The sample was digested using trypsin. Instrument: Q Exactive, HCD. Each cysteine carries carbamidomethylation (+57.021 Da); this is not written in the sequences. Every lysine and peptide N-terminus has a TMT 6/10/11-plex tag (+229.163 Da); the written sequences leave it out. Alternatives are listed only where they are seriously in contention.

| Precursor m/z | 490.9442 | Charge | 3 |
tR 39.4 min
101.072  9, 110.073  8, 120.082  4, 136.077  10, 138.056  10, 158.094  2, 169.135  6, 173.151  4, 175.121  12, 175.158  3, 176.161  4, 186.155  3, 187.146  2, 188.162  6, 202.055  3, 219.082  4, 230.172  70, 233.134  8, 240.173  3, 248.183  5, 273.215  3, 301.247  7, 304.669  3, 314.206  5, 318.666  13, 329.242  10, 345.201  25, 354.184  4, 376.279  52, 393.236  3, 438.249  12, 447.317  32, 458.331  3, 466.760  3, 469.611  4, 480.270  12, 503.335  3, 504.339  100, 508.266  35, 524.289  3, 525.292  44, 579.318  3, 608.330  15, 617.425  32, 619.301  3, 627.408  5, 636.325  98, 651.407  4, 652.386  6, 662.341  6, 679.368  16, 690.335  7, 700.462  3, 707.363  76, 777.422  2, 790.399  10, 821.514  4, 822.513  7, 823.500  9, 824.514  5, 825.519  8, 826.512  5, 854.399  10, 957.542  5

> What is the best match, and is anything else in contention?
DYQAM[Oxidation]LGAK, probability 99%

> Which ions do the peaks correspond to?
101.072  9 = immonium Q, 110.073  8 = ?, 120.082  4 = ?, 136.077  10 = immonium Y, 138.056  10 = ?, 158.094  2 = ?, 169.135  6 = ?, 173.151  4 = ?, 175.121  12 = ?, 175.158  3 = ?, 176.161  4 = ?, 186.155  3 = ?, 187.146  2 = ?, 188.162  6 = ?, 202.055  3 = ?, 219.082  4 = internal AM[Oxidation], 230.172  70 = cleaved tag, 233.134  8 = ?, 240.173  3 = ?, 248.183  5 = ?, 273.215  3 = ?, 301.247  7 = ?, 304.669  3 = ?, 314.206  5 = ?, 318.666  13 = ?, 329.242  10 = ?, 345.201  25 = b1, 354.184  4 = ?, 376.279  52 = y1, 393.236  3 = ?, 438.249  12 = ?, 447.317  32 = y2, 458.331  3 = ?, 466.760  3 = ?, 469.611  4 = p-CH4SO³⁺, 480.270  12 = a2, 503.335  3 = ?, 504.339  100 = y3, 508.266  35 = b2, 524.289  3 = ?, 525.292  44 = ?, 579.318  3 = ?, 608.330  15 = a3, 617.425  32 = y4, 619.301  3 = b3-NH3, 627.408  5 = ?, 636.325  98 = b3, 651.407  4 = ?, 652.386  6 = ?, 662.341  6 = ?, 679.368  16 = a4, 690.335  7 = b4-NH3, 700.462  3 = y5-CH4SO, 707.363  76 = b4, 777.422  2 = ?, 790.399  10 = b5-CH4SO, 821.514  4 = ?, 822.513  7 = ?, 823.500  9 = ?, 824.514  5 = ?, 825.519  8 = ?, 826.512  5 = ?, 854.399  10 = b5, 957.542  5 = ?

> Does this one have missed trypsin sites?
No missed cleavages.

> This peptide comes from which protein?
Keratin, type II cytoskeletal 1b (Krt77, Q6IFZ6, Mus musculus), residues 451 to 459.